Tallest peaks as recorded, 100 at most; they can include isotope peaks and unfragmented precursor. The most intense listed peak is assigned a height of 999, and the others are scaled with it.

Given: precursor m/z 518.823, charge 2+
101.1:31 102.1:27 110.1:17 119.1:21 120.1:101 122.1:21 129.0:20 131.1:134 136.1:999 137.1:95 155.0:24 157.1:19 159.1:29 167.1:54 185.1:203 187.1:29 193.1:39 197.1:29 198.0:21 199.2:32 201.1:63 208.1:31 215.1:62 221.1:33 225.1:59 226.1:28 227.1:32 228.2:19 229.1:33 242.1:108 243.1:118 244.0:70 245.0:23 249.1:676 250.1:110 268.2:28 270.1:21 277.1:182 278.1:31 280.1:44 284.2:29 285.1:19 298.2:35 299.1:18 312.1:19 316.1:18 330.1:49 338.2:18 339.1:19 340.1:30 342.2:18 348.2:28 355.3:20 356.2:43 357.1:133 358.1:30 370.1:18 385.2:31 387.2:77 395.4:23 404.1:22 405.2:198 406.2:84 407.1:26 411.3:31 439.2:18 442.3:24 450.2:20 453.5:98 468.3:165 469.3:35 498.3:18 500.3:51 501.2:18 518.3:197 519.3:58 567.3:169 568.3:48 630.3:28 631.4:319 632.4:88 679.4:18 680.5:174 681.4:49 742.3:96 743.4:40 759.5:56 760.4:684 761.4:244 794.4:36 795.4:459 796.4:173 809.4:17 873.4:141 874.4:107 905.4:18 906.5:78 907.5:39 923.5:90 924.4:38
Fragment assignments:
ion	m/z
y1	185.1
y2	298.2
y3	411.3
y4	468.3
y5	567.3
y5 2+	284.2
y6	680.5
y7	795.4
y8	923.5
b2	242.1
b3	357.1
y1-H2O	167.1
y8-NH3	906.5
y8-H2O 2+	453.5
b2-NH3	225.1
b3-NH3	340.1
a4	442.3
b3 iso1	358.1
y4 iso1	469.3
y5 iso1	568.3
y6 iso1	681.4
y7 iso1	796.4
y8-NH3 iso1	907.5
y8 iso1	924.4
Match: IQDIVGILR[Label:13C(6)15N(4)] (99%)
Mods: a heavy SILAC label on R9
Chemical formula: C40[13C]6H83N9[15N]4O13
Intensity explained: 27%
Cleavages seen: 8 of 8
Organism: Homo sapiens
Observed mass: 1035.631 Da

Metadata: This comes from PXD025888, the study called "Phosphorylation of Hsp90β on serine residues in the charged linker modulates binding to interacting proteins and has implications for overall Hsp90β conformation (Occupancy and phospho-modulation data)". The sample was obtained from Homo sapiens. The measurements were made on Orbitrap Fusion. Fragments were measured at unit resolution, so match them within 0.5 m/z.